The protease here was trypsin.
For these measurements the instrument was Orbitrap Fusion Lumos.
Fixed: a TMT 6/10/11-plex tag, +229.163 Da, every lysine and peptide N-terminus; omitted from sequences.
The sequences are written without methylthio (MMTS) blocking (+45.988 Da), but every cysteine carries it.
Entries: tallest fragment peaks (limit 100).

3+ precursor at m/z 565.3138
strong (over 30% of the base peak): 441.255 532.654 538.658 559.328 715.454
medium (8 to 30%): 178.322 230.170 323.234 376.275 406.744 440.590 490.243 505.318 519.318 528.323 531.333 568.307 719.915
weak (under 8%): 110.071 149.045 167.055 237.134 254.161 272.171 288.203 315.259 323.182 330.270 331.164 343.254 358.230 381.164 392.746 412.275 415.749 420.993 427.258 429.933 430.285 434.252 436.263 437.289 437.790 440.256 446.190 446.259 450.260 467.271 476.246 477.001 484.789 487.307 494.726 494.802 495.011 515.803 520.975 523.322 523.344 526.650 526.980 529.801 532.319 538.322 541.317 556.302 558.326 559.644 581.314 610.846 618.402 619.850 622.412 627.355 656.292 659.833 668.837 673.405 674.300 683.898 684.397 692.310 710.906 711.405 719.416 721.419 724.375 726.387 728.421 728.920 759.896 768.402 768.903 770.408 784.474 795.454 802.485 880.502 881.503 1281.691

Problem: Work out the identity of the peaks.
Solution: 230.170 [tag ion] | 254.161 [int(PR)] | 315.259 [a1] | 343.254 [b1] | 358.230 [y4^2] | 376.275 [y1] | 406.744 [b5^2] | 412.275 [b2-H2O] | 430.285 [b2] | 441.255 [b6-H3PO4^2] | 487.307 [y2-H2O] | 490.243 [b6^2] | 505.318 [y2] | 519.318 [y7-H3PO4^2] | 531.333 [a3] | 532.654 [parent-H3PO4^3] | 541.317 [b3-H2O] | 559.328 [b3] | 559.644 [parent-NH3^3] | 568.307 [y7^2] | 610.846 [b9-H3PO4^2] | 618.402 [y3] | 627.355 [y9-H3PO4^2] | 659.833 [b9^2] | 715.454 [y4] | 784.474 [y5-H3PO4] | 795.454 [b5-NH3] | 881.503 [b6-H3PO4]

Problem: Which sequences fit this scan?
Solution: LSEPRS[Phospho]PLEK
Confidence in the match: 99%